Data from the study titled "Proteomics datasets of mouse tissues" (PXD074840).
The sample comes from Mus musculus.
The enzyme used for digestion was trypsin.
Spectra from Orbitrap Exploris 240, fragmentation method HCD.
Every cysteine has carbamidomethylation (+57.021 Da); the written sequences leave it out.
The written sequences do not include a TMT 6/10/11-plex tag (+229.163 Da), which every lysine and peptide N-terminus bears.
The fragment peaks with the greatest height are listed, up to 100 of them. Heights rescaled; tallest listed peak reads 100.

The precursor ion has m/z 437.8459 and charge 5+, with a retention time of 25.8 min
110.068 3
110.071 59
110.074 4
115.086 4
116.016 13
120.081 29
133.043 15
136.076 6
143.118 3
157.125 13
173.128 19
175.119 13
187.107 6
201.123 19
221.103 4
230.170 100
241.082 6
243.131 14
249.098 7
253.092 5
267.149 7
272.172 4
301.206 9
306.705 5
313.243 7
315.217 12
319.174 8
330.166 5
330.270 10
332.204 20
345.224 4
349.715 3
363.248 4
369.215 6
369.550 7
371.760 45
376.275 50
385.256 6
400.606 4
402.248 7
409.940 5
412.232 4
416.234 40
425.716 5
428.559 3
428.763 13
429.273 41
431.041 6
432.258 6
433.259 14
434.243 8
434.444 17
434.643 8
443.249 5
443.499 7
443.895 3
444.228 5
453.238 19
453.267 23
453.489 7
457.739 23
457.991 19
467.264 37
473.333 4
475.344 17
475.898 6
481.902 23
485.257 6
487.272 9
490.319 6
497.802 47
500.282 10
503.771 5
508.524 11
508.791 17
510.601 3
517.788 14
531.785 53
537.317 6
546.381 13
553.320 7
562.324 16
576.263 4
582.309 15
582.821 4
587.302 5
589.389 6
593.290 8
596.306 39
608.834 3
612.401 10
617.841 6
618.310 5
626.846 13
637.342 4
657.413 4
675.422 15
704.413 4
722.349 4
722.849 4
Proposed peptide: ADCKEEHDIPRK, probability 0.99
PTMs: only the fixed ones
Calculated monoisotopic mass: 2184.1930 Da
Explained intensity: 54%
Backbone bonds with an ion: 10 of 11
Taxon: Mus musculus
Precursor neutral mass: 2184.193 Da
Order taken from the database: P10-R11
Assigned peaks: 110.07 H immonium; 133.04 C(cam) immonium; 230.17 tag ion; 253.09 internal HD; 301.21 b1; 306.71 y3-NH3++; 315.22 y3++; 332.20 y6+++; 363.25 y4-NH3++; 371.76 y4++; 376.28 y1; 416.23 b2; 429.27 y5++; 434.24 precursor-H2O^5; 434.44 precursor-NH3^5; 434.64 precursor-NH3^5 isotope; 467.26 b4++; 481.90 b8+++; 497.80 y6++; 531.79 b5++; 537.32 y9+++; 553.32 y7-H2O++; 562.32 y7++; 576.26 b3; 587.30 b6-H2O++; 596.31 b6++; 612.40 y3-NH3; 617.84 y8-H2O++; 626.85 y8++; 722.35 b8++; 722.85 b8++ isotope